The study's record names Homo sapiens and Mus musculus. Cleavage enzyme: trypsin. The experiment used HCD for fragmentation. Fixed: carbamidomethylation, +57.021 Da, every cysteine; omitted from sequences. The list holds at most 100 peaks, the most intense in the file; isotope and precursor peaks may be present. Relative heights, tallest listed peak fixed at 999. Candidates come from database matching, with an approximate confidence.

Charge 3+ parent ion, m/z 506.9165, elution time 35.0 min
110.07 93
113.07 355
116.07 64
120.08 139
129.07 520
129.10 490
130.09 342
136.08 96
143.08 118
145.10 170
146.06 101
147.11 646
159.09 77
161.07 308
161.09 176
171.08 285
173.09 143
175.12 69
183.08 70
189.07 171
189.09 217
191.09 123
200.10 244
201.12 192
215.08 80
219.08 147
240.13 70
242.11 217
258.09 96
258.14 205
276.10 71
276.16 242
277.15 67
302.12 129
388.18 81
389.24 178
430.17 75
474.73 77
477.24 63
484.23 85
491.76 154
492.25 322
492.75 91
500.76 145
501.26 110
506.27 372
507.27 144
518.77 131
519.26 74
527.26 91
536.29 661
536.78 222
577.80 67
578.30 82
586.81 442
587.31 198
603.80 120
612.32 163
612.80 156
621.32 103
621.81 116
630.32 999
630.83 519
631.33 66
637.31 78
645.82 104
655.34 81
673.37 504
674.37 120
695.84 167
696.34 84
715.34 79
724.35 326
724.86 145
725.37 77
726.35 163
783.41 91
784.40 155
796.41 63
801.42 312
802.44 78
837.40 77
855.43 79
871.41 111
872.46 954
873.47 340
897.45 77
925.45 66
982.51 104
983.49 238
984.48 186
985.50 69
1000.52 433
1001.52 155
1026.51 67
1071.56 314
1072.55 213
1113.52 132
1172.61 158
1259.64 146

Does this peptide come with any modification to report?
None to report.

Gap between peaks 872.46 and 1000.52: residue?
That is a gap of 128.06, so it matches glutamine (Q) (residue mass 128.06).

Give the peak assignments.
147.11 y1, 276.16 y2, 389.24 y3, 673.37 y5, 801.42 y6, 872.46 y7, 1000.52 y8, 500.76 y8++, 1071.56 y9, 536.29 y9++, 1172.61 y10, 586.81 y10++, 1259.64 y11, 630.32 y11++, 695.84 y12++, 724.35 y13++, 129.07 b2, 129.10 y1-H2O, 130.09 y1-NH3, 258.14 y2-H2O, 783.41 y6-H2O, 784.40 y6-NH3, 855.43 y7-NH3, 982.51 y8-H2O, 983.49 y8-NH3, 491.76 y8-H2O++, 492.25 y8-NH3++, 577.80 y10-H2O++, 578.30 y10-NH3++, 621.32 y11-H2O++, 621.81 y11-NH3++, 715.34 y13-H2O++, 430.17 b5-H2O, 145.10 TA-CO internal, 161.07 GM-CO internal, 161.09 ST-CO internal, 171.08 ST-H2O internal, 173.09 TA internal, 189.07 GM internal, 189.09 ST internal, 191.09 MS-CO internal, 200.10 AQ internal, 219.08 MS internal, 258.09 GMS-H2O internal, 276.10 GMS internal, 388.18 STAQ internal, 484.23 AQHF internal, 527.26 HFLE internal, 110.07 imm(H), 120.08 imm(F), 492.75 y8-NH3++ iso1, 501.26 y8++ iso1, 536.78 y9++ iso1, 587.31 y10++ iso1, 630.83 y11++ iso1, 631.33 y11++ iso2, 674.37 y5 iso1, 696.34 y12++ iso1, 724.86 y13++ iso1, 873.47 y7 iso1, 1001.52 y8 iso1

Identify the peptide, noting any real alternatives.
AGMSTAQAQHFLEK
Conf.: 0.99

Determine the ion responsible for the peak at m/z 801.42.
The ion y6 accounts for m/z 801.42: the last 6 residues (QHFLEK), charge 1+.

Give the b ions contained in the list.
b2.

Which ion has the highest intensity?
m/z: 630.32 | Ion: y11++ | Description: the last 11 residues (STAQAQHFLEK), charge 2+

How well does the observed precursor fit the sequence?
-1.3 ppm, based on a calculated m/z of 506.9172.